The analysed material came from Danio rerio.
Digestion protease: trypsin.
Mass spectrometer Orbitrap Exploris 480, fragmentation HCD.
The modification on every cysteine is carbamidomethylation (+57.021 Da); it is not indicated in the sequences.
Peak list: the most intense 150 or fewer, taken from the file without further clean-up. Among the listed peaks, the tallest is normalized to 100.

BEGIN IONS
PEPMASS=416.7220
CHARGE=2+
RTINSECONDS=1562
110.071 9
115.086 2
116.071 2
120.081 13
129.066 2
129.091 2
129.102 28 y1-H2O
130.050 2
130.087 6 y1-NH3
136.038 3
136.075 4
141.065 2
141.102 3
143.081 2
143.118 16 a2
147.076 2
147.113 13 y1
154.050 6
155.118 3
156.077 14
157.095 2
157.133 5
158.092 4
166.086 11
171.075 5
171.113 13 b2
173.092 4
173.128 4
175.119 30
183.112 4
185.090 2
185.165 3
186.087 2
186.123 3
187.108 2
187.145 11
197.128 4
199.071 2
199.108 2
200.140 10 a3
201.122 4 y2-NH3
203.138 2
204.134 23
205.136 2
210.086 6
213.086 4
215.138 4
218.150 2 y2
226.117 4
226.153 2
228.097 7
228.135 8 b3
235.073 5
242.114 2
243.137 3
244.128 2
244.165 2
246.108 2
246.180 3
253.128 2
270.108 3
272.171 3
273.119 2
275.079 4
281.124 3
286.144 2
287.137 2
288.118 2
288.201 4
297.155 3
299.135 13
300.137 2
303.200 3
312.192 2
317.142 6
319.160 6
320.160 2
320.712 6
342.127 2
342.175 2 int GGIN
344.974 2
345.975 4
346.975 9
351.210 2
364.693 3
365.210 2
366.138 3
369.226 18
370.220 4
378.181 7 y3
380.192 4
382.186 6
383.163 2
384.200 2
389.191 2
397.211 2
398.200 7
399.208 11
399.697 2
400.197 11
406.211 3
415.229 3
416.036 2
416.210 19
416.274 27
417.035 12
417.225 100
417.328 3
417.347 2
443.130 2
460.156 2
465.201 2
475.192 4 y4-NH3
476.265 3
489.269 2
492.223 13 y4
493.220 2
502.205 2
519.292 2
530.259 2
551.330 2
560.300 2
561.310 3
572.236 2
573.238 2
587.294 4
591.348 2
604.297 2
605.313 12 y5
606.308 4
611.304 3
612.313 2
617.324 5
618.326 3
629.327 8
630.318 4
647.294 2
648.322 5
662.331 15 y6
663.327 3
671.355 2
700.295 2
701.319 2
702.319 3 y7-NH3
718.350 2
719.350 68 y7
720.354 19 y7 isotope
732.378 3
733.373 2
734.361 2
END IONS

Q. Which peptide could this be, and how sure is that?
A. IGGINCAK
Probability correct: 99%

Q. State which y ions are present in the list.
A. y1, y2, y3, y4, y5, y6 and y7.

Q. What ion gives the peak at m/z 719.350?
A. m/z 719.350 = y7; the last 7 residues (GGINCAK), charge 1+.

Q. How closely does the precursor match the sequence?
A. The calculated m/z equals 416.7209; accordingly, the error equals +2.6 ppm.